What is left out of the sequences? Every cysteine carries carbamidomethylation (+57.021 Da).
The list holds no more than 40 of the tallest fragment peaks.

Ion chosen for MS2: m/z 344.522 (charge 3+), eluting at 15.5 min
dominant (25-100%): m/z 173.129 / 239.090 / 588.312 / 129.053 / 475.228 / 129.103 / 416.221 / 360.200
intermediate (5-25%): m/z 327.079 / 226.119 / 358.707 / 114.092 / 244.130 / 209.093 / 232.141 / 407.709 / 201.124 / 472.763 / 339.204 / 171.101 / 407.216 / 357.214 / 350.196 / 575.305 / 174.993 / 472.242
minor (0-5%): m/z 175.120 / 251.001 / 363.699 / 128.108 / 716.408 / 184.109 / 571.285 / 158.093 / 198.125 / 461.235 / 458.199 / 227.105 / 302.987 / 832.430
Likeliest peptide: SLDKLDQGR (prob. 99%)
Modifications: none; Calculated mass: 1030.5407 Da; Share of listed intensity explained: 57%; Backbone bonds with an ion: 8 of 8; Order not shown by the fragments: none
Explained peaks: y1 at 175.12, y2 at 232.14, y3 at 360.20, y4 at 475.23, y5 at 588.31, y6 at 716.41, y6^2+ at 358.71, y7^2+ at 416.22, y8^2+ at 472.76, b2 at 201.12, y1-NH3 at 158.09, y4-NH3 at 458.20, y5-NH3 at 571.29, y6-NH3^2+ at 350.20, y7-H2O^2+ at 407.22, y7-NH3^2+ at 407.71, a2 at 173.13, internal DK at 244.13, internal LDK at 357.21, internal DKLD at 472.24

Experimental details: The sample is from Homo sapiens. Proteins were digested with trypsin. Method used for fragmentation: HCD.